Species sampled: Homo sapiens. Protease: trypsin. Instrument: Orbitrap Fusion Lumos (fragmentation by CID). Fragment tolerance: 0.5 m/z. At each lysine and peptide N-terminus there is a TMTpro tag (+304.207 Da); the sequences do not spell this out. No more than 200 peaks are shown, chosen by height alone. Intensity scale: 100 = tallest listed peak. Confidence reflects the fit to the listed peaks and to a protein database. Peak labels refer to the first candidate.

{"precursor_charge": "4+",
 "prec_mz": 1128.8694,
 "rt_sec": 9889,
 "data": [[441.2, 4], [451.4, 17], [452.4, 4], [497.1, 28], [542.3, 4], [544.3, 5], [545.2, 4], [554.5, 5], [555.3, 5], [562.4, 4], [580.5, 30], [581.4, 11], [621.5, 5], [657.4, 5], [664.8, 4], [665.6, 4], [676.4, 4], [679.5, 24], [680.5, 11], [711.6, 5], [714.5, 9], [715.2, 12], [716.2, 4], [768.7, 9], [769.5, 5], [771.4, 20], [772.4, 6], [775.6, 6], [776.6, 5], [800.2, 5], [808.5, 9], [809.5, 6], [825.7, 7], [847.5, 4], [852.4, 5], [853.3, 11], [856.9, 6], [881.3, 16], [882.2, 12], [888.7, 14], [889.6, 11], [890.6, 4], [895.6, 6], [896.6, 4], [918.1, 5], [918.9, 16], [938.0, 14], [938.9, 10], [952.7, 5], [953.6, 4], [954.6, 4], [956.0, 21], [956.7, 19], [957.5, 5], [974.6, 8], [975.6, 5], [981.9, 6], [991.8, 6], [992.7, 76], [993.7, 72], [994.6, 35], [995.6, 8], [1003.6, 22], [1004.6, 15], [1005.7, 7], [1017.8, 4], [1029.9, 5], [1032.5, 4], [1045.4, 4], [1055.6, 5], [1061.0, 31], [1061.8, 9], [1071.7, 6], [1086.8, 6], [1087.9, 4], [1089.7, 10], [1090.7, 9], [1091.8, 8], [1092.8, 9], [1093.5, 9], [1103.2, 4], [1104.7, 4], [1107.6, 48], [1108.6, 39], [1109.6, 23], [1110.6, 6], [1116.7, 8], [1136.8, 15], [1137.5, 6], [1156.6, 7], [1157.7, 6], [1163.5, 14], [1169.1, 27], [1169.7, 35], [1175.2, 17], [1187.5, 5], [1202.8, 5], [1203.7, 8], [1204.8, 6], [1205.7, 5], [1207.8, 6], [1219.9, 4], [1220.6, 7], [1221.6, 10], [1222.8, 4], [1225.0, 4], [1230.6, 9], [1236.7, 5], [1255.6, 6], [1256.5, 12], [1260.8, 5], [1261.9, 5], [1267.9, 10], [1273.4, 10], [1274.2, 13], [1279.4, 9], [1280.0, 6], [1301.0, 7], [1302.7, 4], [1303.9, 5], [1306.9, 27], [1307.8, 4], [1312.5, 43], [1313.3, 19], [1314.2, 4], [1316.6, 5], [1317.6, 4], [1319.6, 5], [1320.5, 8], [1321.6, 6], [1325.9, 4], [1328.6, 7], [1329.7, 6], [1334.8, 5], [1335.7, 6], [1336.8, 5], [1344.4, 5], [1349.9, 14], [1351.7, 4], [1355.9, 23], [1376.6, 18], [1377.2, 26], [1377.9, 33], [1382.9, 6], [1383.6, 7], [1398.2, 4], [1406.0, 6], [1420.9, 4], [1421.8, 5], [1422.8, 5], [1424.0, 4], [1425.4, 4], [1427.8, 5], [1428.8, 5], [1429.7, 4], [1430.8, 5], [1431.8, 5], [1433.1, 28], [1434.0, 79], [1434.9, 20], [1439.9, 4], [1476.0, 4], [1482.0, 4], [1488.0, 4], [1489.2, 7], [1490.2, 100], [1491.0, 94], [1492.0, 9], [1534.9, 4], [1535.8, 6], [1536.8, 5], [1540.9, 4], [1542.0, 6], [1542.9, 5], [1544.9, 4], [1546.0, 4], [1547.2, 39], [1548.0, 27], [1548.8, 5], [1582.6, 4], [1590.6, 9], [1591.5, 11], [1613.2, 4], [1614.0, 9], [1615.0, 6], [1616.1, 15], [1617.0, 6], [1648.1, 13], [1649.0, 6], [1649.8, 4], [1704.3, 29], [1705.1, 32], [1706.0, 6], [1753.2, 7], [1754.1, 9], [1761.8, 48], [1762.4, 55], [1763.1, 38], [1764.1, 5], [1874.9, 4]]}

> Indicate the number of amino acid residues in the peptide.
36 residues in total.

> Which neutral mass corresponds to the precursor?
Taking the proton mass 1.00728 off the m/z and then multiplying by 4 gives 4511.448 Da.

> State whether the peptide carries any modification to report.
No, there is none to report.

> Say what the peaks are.
992.7 is y6, 1107.6 is y7, 1312.5 is b22 2+, 1108.6 is y7 13C, 580.5 is y2, 497.1 is y6 2+, 1433.1 is b24 2+, 1377.2 is y22 2+, 679.5 is y3, 1003.6 is b7, 771.4 is y18 3+ or b12 2+, 451.4 is y1, 1004.6 is b7 13C, 888.7 is b6, 680.5 is y3 13C, 581.4 is y2 13C, 1267.9 is y20-H2O 2+, 1089.7 is y7-H2O, 1092.8 is b18-H2O 2+, 808.5 is y4, 768.7 is y11 2+, 974.6 is y6-H2O, 1320.5 is y21 2+, 775.6 is b5, 809.5 is y4 13C, 895.6 is y5, 1535.8 is y11, 1536.8 is y11 13C, 1421.8 is y10, 1334.8 is y9, 1422.8 is y10 13C, 452.4 is y1 13C, 896.6 is y5 13C, 1540.9 is b12

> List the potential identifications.
  SLGNVIDPLDVIYGISLQGLHNQLLNSNLDPSEVEK | firm